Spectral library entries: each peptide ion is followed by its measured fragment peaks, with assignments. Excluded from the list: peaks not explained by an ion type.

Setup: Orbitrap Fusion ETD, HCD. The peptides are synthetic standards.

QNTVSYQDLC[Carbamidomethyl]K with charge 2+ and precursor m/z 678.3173
101.071, 6 "a1";
129.102, 4 "y1-18";
130.086, 3 "y1-17";
133.043, 5 "Imm-C(cam)";
136.076, 6 "Imm-Y";
147.113, 8 "y1";
173.128, 5 "internal-TV-28";
201.122, 2 "internal-TV";
225.098, 10 "b2-18";
226.082, 14 "b2-17";
243.108, 16 "b2";
244.091, 4 "internal-QD";
274.122, 3 "internal-LC[Carbamidomethyl]";
289.132, 5 "y2-18";
290.114, 3 "y2-17";
307.143, 36 "y2";
326.146, 13 "b3-18";
327.129, 28 "b3-17";
344.156, 11 "b3";
407.151, 3 "internal-YQD";
420.227, 17 "y3";
425.213, 6 "b4-18";
426.195, 7 "b4-17";
512.248, 3 "b5-18";
513.227, 5 "b5-17";
535.254, 20 "y4";
548.258, 3 "y9-18^2+";
645.305, 4 "y5-18";
646.286, 8 "y5-17";
663.312, 17 "y5";
669.310, 62 "precursor-18^2+";
826.375, 28 "y6";
895.399, 4 "y7-18";
896.378, 3 "y7-17";
913.407, 100 "y7";
918.393, 12 "b8-18";
1012.475, 24 "y8";
1031.475, 5 "b9-18";
1113.523, 22 "y9";
1227.569, 4 "y10"
Probability: 99%

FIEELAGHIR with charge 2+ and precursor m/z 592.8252
120.081, 25 "Imm-F";
175.121, 6 "y1";
215.138, 2 "internal-IE-28";
233.165, 79 "a2";
243.134, 4 "internal-IE";
259.092, 6 "internal-EE";
261.159, 24 "b2";
288.203, 4 "y2";
333.705, 2 "y6^2+";
354.166, 3 "internal-IEE-18";
372.177, 7 "internal-IEE";
389.222, 2 "y7-18^2+";
390.201, 10 "b3";
398.224, 2 "y7^2+";
425.262, 4 "y3";
453.743, 13 "y8-18^2+";
462.748, 11 "y8^2+";
482.283, 25 "y4";
491.248, 3 "a4";
519.241, 6 "b4";
519.295, 6 "y9^2+";
536.293, 1 "y5-17";
553.320, 41 "y5";
583.820, 2 "precursor-18^2+";
604.331, 1 "a5";
632.329, 2 "b5";
666.404, 28 "y6";
777.432, 2 "y7-18";
795.446, 33 "y7";
897.447, 2 "b8";
906.478, 9 "y8-18";
907.470, 4 "y8-17";
924.489, 100 "y8";
1037.576, 4 "y9"
Probability: 99%

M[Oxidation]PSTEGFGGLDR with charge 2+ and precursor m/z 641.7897
102.055, 3 "Imm-E";
175.119, 19 "y1";
181.097, 32 "b2-64";
185.092, 3 "internal-PS";
217.100, 10 "a2";
245.095, 34 "b2";
268.129, 7 "b3-64";
290.146, 3 "y2";
314.117, 4 "b3-18";
332.128, 5 "b3";
403.229, 3 "y3";
415.168, 4 "b4-18";
460.252, 8 "y4";
498.218, 4 "b5-64";
510.742, 3 "y10-18^2+";
517.271, 45 "y5";
544.209, 4 "b5-18";
568.272, 21 "y11^2+";
609.790, 100 "precursor-64^2+";
632.783, 35 "precursor-18^2+";
664.340, 15 "y6";
721.361, 62 "y7";
832.393, 4 "y8-18";
850.404, 33 "y8";
933.447, 3 "y9-18";
951.453, 45 "y9";
1020.470, 15 "y10-18";
1038.484, 47 "y10";
1135.533, 16 "y11"
Probability: 99%

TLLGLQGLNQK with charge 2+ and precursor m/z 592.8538
101.071, 4 "Imm-Q";
129.102, 3 "y1-18";
143.118, 3 "internal-LG-28";
147.113, 3 "y1";
171.113, 4 "internal-LG";
187.144, 100 "a2";
199.180, 3 "internal-LL-28";
215.139, 72 "b2";
227.174, 2 "internal-LL";
242.150, 3 "internal-LQ";
243.107, 2 "internal-NQ";
258.143, 3 "y2-17";
275.171, 4 "y2";
284.197, 4 "internal-LLG";
299.171, 3 "internal-GLQ";
310.212, 2 "b3-18";
328.223, 6 "b3";
344.192, 2 "y6^2+";
356.193, 2 "internal-LNQ";
357.248, 2 "a4";
367.234, 6 "b4-18";
371.206, 3 "y3-18";
372.186, 4 "y3-17";
385.244, 9 "b4";
389.214, 18 "y3";
400.734, 5 "y7^2+";
412.257, 4 "internal-LGLQ";
413.212, 2 "internal-QGLN";
470.335, 4 "a5";
477.276, 3 "y9-17^2+";
480.316, 3 "b5-18";
485.787, 19 "y9^2+";
498.329, 3 "b5";
502.299, 4 "y4";
542.293, 3 "y5-17";
559.319, 38 "y5";
584.342, 2 "precursor-17^2+";
670.352, 17 "y6-17";
687.377, 27 "y6";
800.462, 15 "y7";
840.458, 7 "y8-17";
857.483, 88 "y8";
953.541, 6 "y9-17";
970.567, 70 "y9"
Probability: 99%

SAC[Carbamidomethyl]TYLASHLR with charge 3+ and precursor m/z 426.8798
110.071, 18 "Imm-H";
131.081, 100 "a2";
133.043, 38 "Imm-C(cam)";
136.076, 29 "Imm-Y";
159.076, 30 "b2";
175.119, 20 "y1";
185.128, 5 "internal-LA";
213.134, 6 "y3^2+";
234.090, 19 "internal-C[Carbamidomethyl]T-28";
237.123, 36 "internal-TY-28";
244.075, 14 "internal-C[Carbamidomethyl]T-18";
249.159, 14 "internal-YL-28";
256.651, 5 "y4^2+";
262.085, 21 "internal-C[Carbamidomethyl]T";
265.118, 16 "internal-TY";
277.154, 6 "internal-YL";
288.202, 12 "y2";
292.169, 11 "y5^2+";
319.106, 5 "b3";
348.710, 18 "y6^2+";
374.189, 7 "y9^3+";
407.138, 17 "internal-C[Carbamidomethyl]TY-18";
425.151, 15 "internal-C[Carbamidomethyl]TY";
425.260, 16 "y3";
430.242, 17 "y7^2+";
480.768, 12 "y8^2+";
512.293, 51 "y4";
551.778, 5 "y9-18^2+";
560.781, 13 "y9^2+";
583.331, 100 "y5";
696.414, 75 "y6";
859.476, 45 "y7";
960.519, 11 "y8"
Probability: 99%

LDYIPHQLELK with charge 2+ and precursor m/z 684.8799
110.071, 3 "Imm-H";
129.102, 5 "y1-18";
130.086, 2 "y1-17";
136.076, 48 "Imm-Y";
147.113, 8 "y1";
183.148, 3 "internal-IP-28";
201.124, 5 "a2";
211.143, 4 "internal-IP";
229.118, 16 "b2";
235.119, 6 "internal-PH";
249.159, 10 "internal-YI-28";
260.197, 8 "y2";
277.155, 3 "internal-YI";
279.097, 4 "internal-DY";
363.174, 5 "internal-PHQ";
364.185, 3 "a3";
371.231, 2 "y3-18";
384.227, 3 "y6^2+";
392.181, 50 "b3";
432.750, 23 "y7^2+";
476.261, 5 "internal-IPHQ";
477.267, 6 "a4";
489.295, 2 "y8^2+";
502.323, 3 "y4";
505.267, 2 "b4";
570.825, 3 "y9^2+";
605.305, 13 "internal-PHQLE";
628.340, 1 "y10^2+";
630.381, 7 "y5";
676.362, 3 "precursor-17^2+";
718.385, 13 "internal-PHQLEL";
767.440, 8 "y6";
846.489, 3 "y7-18";
864.492, 100 "y7";
977.579, 5 "y8";
1140.646, 5 "y9"
Probability: 99%